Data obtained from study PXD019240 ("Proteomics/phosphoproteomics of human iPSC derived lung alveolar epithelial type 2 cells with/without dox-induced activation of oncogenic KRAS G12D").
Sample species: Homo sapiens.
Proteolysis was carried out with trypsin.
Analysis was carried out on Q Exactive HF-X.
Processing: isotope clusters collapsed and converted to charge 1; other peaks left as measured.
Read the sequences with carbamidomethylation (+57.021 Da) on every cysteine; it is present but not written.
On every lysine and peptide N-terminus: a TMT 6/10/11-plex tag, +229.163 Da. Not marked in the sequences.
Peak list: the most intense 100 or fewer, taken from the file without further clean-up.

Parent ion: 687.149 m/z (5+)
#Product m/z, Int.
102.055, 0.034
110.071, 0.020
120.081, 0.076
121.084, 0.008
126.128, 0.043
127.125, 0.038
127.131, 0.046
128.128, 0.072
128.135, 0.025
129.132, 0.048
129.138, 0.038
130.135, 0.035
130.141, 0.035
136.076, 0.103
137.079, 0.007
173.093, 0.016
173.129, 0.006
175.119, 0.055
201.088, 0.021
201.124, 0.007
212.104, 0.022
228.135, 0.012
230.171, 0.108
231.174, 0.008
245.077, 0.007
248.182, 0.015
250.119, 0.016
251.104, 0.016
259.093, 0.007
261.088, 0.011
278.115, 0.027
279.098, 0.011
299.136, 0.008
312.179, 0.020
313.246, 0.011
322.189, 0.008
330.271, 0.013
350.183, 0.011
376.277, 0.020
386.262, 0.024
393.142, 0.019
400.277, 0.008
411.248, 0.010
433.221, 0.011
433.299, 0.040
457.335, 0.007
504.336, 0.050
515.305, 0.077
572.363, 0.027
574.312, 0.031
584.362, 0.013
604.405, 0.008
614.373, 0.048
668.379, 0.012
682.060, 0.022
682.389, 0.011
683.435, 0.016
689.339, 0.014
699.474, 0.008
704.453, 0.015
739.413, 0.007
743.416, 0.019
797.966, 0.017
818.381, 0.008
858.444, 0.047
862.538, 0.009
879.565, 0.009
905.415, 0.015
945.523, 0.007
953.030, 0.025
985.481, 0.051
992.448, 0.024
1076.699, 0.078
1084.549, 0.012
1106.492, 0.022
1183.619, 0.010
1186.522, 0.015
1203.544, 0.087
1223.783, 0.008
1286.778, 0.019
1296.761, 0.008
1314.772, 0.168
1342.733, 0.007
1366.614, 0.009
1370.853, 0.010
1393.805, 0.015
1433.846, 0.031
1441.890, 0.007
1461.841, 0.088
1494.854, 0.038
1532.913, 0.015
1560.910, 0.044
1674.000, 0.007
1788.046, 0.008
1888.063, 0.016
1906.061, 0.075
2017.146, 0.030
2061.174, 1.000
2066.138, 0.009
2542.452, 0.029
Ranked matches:
* GLDVEDVKFVINYDYPNSSEDYVHR (prob. 99%)
Elemental formula: C149[13C]8H233N35[15N]2O49
Monoisotopic mass: 3430.7087 Da
Intensity explained: 47%
Bonds covered: 21 of 24
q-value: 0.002
Organism: Homo sapiens
Neutral mass: 3430.709 Da
Stretches of unproven order: G1-L2, V7-K8, Y13-D14
Marked peaks: y1 (175.119), y2 (312.179), y3 (411.248), y4 (574.312), y5 (689.339), y6 (818.381), y7 (905.415), y8 (992.448), y9 (1106.492), y10 (1203.544), y11 (1366.614), b2 (400.277), b3 (515.305), b4 (614.373), b5 (743.416), b6 (858.444), b8 (1314.772), b9 (1461.841), b10 (1560.910), b11 (1674.000), b12 (1788.046), b14 (2066.138), y10-NH3 (1186.522), b8-H2O (1296.761), a8 (1286.778), a9 (1433.846), a10 (1532.913), int(PNS) (299.136), int(NYD) (393.142), int(DVK) (572.363), int(VKF) (604.405), E immonium (102.055), H immonium (110.071), F immonium (120.081), Y immonium (136.076), cleaved tag (230.171), reporter (126.128), reporter (127.125), reporter (127.131), reporter (128.128), reporter (128.135), reporter (129.132), reporter (129.138), reporter (130.135), reporter (130.141), F immonium 13C (121.084), Y immonium 13C (137.079), cleaved tag 13C (231.174)